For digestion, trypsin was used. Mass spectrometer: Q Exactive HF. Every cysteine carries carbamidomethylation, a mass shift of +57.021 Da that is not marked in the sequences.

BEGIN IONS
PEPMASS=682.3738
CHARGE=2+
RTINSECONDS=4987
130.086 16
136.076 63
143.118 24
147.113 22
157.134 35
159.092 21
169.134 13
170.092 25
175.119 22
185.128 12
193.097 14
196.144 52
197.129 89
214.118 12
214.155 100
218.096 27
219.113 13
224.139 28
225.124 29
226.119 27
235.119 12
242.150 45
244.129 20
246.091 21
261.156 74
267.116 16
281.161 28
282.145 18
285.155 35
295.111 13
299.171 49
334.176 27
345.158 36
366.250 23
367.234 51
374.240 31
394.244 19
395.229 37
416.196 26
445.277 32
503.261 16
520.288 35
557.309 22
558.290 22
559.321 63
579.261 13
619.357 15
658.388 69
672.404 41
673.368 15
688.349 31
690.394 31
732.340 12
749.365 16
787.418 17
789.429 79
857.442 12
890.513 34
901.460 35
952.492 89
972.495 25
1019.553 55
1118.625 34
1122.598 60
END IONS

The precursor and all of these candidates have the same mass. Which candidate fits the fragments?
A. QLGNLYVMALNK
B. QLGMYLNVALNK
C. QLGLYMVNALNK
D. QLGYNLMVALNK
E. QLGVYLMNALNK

C, i.e. QLGLYMVNALNK. A count of matched b and y ions gives 7 for A, 8 for B, 11 for C, 7 for D and 8 for E.

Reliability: 99%
Fragment annotation: 214.16 a2+, 952.49 y8+, 789.43 y7+, 261.16 y2+, 658.39 y6+, 136.08 Imm-Y, 559.32 y5+, 1122.60 y10+, 299.17 b3+, 242.15 b2+, 395.23 b4-NH3+, 345.16 int(MVN), 157.13 int(AL-CO), 285.16 int(VNA), 901.46 b8-H2O+, 445.28 y4+, 374.24 y3+, 688.35 b6-H2O+, 225.12 b2-NH3+, 224.14 b2-H2O+, 281.16 b3-H2O+, 334.18 int(GLY), 416.20 int(MVNA), 972.50 b9-H2O+, 558.29 b5-NH3+, 557.31 b5-H2O+, 147.11 y1+, 244.13 y2-NH3+, 394.24 b4-H2O+, 282.15 b3-NH3+, 787.42 b7-H2O+, 267.12 int(YM-CO), 130.09 y1-NH3+, 673.37 prec-H2O++, 295.11 int(YM), 214.12 int(VN), 185.13 int(AL)